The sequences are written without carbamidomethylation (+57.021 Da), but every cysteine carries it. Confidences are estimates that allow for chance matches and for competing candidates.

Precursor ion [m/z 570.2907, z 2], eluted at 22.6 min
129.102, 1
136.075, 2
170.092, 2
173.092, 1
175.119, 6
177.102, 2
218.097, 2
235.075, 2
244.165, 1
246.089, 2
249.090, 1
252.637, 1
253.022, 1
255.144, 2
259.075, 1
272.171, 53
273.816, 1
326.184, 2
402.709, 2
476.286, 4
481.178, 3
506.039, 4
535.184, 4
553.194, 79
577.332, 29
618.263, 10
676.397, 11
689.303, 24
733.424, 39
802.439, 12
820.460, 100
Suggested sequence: ATM[Oxidation]SGVTTSLR
Estimated confidence: 0.99
Alternatives: none
Formula: C45H82N14O18S
Error: +1.4 ppm
Matched intensity: 50%
Bond coverage: 7 of 10
Precursor neutral mass: 1138.567 Da
Stretches of unproven order: A1-T2, T8-L10
Interpreted peaks:
173.092	b2
175.119	y1
235.075	internal M[Oxidation]S
249.090	internal TM[Oxidation]
476.286	y4
577.332	y5
676.397	y6
733.424	y7
802.439	y8-H2O
820.460	y8

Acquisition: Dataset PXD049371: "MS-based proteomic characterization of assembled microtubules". The sample is from Bos taurus. The study examines whether GDP-tubulin can assemble into microtubules. Proteomics compares the protein content of tubulin purified from bovine brain (Total) with microtubules grown from stable GMPCPP seeds in the presence of GDP-tubulin or GTP-tubulin. The proteins underwent trypsin digestion. The measurements were made on Q Exactive HF.